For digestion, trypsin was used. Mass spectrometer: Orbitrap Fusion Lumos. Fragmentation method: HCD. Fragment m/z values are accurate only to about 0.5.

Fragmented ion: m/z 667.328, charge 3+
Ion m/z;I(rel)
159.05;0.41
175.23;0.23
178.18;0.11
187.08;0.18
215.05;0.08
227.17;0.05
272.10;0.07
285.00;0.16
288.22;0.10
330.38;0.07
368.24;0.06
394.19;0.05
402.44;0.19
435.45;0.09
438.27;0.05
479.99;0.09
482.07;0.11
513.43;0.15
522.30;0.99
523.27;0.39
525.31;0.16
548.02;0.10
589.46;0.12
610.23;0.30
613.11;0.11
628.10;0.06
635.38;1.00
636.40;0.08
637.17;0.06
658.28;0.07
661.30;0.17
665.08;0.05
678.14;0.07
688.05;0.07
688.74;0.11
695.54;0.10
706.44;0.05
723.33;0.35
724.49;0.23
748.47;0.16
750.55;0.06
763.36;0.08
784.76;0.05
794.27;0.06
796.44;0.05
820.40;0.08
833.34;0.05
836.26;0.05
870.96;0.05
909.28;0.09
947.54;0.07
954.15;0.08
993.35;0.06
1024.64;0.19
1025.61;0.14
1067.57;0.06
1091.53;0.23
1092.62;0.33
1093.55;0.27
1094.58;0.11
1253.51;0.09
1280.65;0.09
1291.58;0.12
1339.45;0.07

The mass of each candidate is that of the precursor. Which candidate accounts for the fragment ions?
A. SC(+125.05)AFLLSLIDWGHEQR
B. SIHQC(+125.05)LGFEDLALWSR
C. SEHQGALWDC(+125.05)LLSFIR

Best fit: C

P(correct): 0.99
Peak labels:
159.05: immonium W
175.23: y1
288.22: y2
435.45: y3
482.07: b4
522.30: y4
523.27: y4 M+1
610.23: b6
635.38: y5
636.40: y5 M+1
661.30: p-H2O^3+
723.33: b7
748.47: y6
909.28: b8
1091.53: y8